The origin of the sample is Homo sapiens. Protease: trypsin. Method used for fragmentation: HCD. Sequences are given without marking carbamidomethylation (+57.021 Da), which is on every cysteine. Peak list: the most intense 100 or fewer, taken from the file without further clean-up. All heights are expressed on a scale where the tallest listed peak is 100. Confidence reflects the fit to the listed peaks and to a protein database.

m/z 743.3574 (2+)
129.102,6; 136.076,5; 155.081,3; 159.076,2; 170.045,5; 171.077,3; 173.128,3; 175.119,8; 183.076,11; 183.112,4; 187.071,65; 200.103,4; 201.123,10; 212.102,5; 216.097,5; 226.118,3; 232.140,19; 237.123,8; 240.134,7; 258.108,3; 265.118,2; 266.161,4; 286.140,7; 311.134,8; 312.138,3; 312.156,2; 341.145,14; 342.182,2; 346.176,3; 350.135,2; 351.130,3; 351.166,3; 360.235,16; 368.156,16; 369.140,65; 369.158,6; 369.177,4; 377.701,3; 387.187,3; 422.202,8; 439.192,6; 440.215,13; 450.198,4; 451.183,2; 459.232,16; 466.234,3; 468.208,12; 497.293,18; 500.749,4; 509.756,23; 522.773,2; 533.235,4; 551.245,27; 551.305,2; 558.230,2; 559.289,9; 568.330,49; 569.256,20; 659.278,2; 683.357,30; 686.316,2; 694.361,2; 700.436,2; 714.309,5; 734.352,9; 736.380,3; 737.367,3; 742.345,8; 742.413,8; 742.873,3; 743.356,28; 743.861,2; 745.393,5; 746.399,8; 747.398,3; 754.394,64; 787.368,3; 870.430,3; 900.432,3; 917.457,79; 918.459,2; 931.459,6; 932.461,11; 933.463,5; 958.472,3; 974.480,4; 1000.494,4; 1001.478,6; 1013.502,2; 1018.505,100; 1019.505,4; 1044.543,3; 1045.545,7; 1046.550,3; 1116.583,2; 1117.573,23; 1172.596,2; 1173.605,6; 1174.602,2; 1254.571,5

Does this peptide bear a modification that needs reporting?
Yes; cyclisation to pyroglutamate on the N-terminus.

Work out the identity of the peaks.
y1 +R at 175.12; y2 +G at 232.14; y3 +K at 360.24; y4 +H at 497.29; y5 +A at 568.33; y6 +D at 683.36; y7 +A at 754.39; y7(2+) at 377.70; y8 +Y at 917.46; y8(2+) at 459.23; y9 +T at 1018.51; y9(2+) at 509.76; y10 +V at 1117.57; y10(2+) at 559.29; b2 +(-17.03)-QA at 183.08; b4 +GE at 369.14; b5 +V at 468.21; b6 +T at 569.26; b12 at 1254.57; y5-17 at 551.31; y7-18 at 736.38; y7-17 at 737.37; y8-17 at 900.43; y9-18 at 1000.49; y9-17 at 1001.48; y9-18(2+) at 500.75; b4-18 at 351.13; b5-18 at 450.20; b5-17 at 451.18; b6-18 at 551.25; b7-18 at 714.31; a2 at 155.08; a3 at 212.10; a4 at 341.15; a5 at 440.22; parent-18(2+) at 734.35; parent(2+) at 743.36; internal GE-28 at 159.08; internal VT-28 at 173.13; internal VT-18 at 183.11; internal GE at 187.07; internal VT at 201.12; internal TY-28 at 237.12; internal AGE at 258.11; internal TY at 265.12; internal HK at 266.16; internal GEV at 286.14; internal YAD at 350.14; internal GEVT at 387.19; Imm-Y at 136.08; parent(2+) M+1 at 743.86; y8 M+1 at 918.46; y9 M+1 at 1019.51

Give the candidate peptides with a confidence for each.
(-17.03)-QAGEVTYADAHKGR (99%)

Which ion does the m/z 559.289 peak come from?
The ion y10(2+) accounts for m/z 559.289: the last 10 residues (VTYADAHKGR), charge 2+.

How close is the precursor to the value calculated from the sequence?
The error is -0.4 ppm relative to the theoretical m/z of 743.3577.